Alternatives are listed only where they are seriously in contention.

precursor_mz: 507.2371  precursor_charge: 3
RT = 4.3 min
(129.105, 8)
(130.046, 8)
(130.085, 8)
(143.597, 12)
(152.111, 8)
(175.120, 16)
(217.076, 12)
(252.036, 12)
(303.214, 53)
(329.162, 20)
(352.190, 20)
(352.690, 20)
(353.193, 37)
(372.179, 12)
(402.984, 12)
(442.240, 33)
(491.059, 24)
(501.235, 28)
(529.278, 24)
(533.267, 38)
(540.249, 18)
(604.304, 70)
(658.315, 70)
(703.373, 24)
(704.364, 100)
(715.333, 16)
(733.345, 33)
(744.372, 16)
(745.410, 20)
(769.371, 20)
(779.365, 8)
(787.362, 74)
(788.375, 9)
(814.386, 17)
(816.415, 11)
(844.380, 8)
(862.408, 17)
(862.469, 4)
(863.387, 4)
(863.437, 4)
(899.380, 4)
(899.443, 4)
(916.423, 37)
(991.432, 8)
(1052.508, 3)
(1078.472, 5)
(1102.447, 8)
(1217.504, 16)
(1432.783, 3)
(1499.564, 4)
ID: RGDISEEEADDKR
P(correct): 99%
Mods: none; Molecular formula: C59H98N20O27; Precursor error: -1.0 ppm; Backbone bonds with an ion: 10 of 12; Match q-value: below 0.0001; Stretches of unproven order: R1-D3
Assignments: 143.597 [y2-17^2], 152.111 [y2^2], 175.120 [y1], 303.214 [y2], 329.162 [b3], 442.240 [b4], 501.235 [parent-18^3], 529.278 [b5], 533.267 [y4], 604.304 [y5], 658.315 [b6], 715.333 [y6-18], 733.345 [y6], 787.362 [b7], 844.380 [y7-18], 899.380 [b8-17], 991.432 [y8], 1078.472 [y9], 1102.447 [b10], 1217.504 [b11]

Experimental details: Experimental condition: organism: Schwanniomyces etchellsii; strain: CECT 11406; material: yeast cells. enzyme=trypsin. The measurements were made on TripleTOF 6600+.